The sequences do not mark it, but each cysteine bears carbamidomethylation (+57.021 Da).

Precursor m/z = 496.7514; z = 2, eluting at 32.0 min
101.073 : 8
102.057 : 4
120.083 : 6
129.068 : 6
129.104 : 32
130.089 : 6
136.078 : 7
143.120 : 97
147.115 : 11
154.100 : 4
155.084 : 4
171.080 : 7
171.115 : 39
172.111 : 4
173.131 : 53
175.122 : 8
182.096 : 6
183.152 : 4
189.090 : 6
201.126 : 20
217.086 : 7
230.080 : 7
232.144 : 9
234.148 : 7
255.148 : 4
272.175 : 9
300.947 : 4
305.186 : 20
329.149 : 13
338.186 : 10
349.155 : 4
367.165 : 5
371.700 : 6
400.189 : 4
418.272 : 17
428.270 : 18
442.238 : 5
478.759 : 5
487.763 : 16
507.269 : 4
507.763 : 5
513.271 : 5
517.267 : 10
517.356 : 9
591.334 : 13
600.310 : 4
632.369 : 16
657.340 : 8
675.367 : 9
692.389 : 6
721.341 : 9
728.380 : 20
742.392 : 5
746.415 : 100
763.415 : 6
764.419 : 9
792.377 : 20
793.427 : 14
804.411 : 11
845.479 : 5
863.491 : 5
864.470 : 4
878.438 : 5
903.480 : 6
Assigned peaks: y1 = 175.122 | y2 = 232.144 | y7 = 721.341 | y8 = 792.377 | b2 = 201.126 | y7-CH4SO = 657.340 | y8-CH4SO = 728.380 | a2 = 173.131
Candidates: {"SIAGM(ox)GLDGR": "65%", "another sequence or form": "35%"}
Measured neutral mass: 991.488 Da

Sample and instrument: Recorded for this sample: material: bacterial cells; medium: meat simulation medium; time: exponential growth phase. Peptides were produced with trypsin as the protease. Fragment spectra were generated by HCD and measured on Q Exactive HF-X.